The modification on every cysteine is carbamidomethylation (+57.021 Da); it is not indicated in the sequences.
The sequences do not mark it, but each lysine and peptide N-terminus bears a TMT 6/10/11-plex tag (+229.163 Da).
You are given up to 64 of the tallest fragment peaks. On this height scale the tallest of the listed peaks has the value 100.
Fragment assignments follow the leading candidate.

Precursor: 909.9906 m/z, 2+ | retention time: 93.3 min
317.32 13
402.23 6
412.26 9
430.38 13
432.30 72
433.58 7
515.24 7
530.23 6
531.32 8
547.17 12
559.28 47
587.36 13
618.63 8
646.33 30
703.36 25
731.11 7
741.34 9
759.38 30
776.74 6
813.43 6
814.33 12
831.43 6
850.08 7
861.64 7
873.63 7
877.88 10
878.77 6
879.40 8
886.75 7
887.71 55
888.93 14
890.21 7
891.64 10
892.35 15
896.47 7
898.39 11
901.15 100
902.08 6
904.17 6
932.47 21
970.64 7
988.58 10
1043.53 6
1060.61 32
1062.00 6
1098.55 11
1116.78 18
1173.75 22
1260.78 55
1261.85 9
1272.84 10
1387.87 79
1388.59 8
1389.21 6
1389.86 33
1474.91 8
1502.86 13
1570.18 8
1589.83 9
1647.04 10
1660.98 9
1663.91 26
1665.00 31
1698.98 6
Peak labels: y4 = 432.30, y5 = 547.17, y7 = 703.36, y8 = 831.43, y9 = 932.47, y10 = 1060.61, y11++ = 587.36, y12 = 1260.78, y13 = 1389.86, y14 = 1502.86, b1 = 317.32, b2 = 430.38, b3 = 559.28, b5 = 759.38, b6 = 887.71, b7 = 988.58, b8 = 1116.78, b10 = 1272.84, b11 = 1387.87, b12 = 1474.91, y5-NH3 = 530.23, y8-H2O = 813.43, y10-NH3 = 1043.53, b2-H2O = 412.26, b5-H2O = 741.34, b7-H2O = 970.64, b8-H2O = 1098.55, a2 = 402.23, a3 = 531.32, a4 = 618.63, y6 or b4 = 646.33, y11 or b9 = 1173.75, precursor-H2O++ = 901.15, y12 isotope = 1261.85
ID: SIQ(+0.98)SLQTQGVDSIGR, high, 99%
Modifications: deamidation on Q3
Formula: C73[13C]4H132N21[15N]O28
Precursor mass error: -1.1 ppm
Backbone bonds with an ion: 11 of 14
Protein match: Narbonolide/10-deoxymethynolide synthase PikA1 (PAPYR_8948, A0ABQ8U9J5)
Taxon: Paratrimastix pyriformis

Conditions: The sample was sourced from Paratrimastix pyriformis. Conditions of this sample: material: cells; tmt channels: differential centrifugation subcellular fractions (LOPIT). The sample was digested using trypsin. The fragmentation method was CID, and the measurements were made on Orbitrap Fusion. MS2 resolution: low (0.5 m/z tolerance).